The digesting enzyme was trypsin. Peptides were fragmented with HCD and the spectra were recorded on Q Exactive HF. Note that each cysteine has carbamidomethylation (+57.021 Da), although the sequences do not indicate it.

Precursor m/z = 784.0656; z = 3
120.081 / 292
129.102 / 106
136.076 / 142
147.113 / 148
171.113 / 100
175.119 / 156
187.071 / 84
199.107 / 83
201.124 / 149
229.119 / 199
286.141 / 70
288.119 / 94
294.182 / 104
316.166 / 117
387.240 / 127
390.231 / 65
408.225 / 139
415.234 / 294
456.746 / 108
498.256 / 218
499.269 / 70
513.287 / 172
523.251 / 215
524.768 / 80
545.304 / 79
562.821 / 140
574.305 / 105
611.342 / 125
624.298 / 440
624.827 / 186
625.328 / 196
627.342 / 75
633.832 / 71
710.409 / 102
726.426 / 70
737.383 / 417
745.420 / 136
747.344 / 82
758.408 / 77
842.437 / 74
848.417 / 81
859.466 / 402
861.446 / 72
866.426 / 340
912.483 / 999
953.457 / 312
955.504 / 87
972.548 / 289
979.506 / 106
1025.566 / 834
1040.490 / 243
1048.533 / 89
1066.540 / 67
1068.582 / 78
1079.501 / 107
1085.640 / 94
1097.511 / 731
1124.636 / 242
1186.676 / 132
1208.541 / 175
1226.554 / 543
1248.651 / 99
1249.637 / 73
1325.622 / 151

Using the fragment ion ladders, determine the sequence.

In neutral form, the 3+ precursor at m/z 784.0656 has a mass of 2349.175 Da.

We read the y series from the C-terminus, starting from water plus a proton (19.018):
y1 147.113: +128.095 = K
y2 294.182: +147.069 = F
y3 408.225: +114.043 = N
y4 523.251: +115.026 = D
y5 624.298: +101.047 = T
y6 737.383: +113.085 = L/I
y7 866.426: +129.043 = E
y8 953.457: +87.031 = S
y9 1040.490: +87.033 = S
y10 1097.511: +57.021 = G
y11 1226.554: +129.043 = E
y12 1325.622: +99.068 = V
Last y -> MH+ (whole peptide): 1024.56 = a gap that this step does not resolve

From the N-terminus, the b series, with one proton (1.007) as its origin:
b(n) 316.166: +315.159 = a gap that this step does not resolve
b(n) 415.234: +99.068 = V
b(n) 726.426: +311.192 = a gap that this step does not resolve
b(n) 912.483: +186.057 = maybe A + D, or E + G; order not shown
b(n) 1025.566: +113.083 = L/I
b(n) 1124.636: +99.070 = V

These steps get as far as {315.159}V{311.192}{186.057}LVEGSSELTDNFK, leaving the gaps open. L is written for L/I.

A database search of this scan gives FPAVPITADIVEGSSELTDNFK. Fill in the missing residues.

The gap of 315.159 is FPA, calculated 315.158.
The gap of 311.192 is PIT, calculated 311.185.
The gap of 186.057 is AD, calculated 186.064.
Calculated mass 2349.174 Da; observed 2349.175 Da.

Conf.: 99%
Peaks accounted for: F immonium at 120.081 | y1-H2O at 129.102 | y1 at 147.113 | internal AV at 171.113 | internal AD at 187.071 | internal DI-CO at 201.124 | internal DI at 229.119 | internal VEG at 286.141 | internal TAD at 288.119 | y2 at 294.182 | b3 at 316.166 | a4 at 387.240 | y3 at 408.225 | b4 at 415.234 | internal PITAD at 498.256 | y4 at 523.251 | internal PITADI at 611.342 | y5 at 624.298 | b7 at 726.426 | y6 at 737.383 | y7-H2O at 848.417 | y7 at 866.426 | b9 at 912.483 | y8 at 953.457 | b10 at 1025.566 | y9 at 1040.490 | y10-H2O at 1079.501 | y10 at 1097.511 | b11 at 1124.636 | y11-H2O at 1208.541 | y11 at 1226.554 | y12 at 1325.622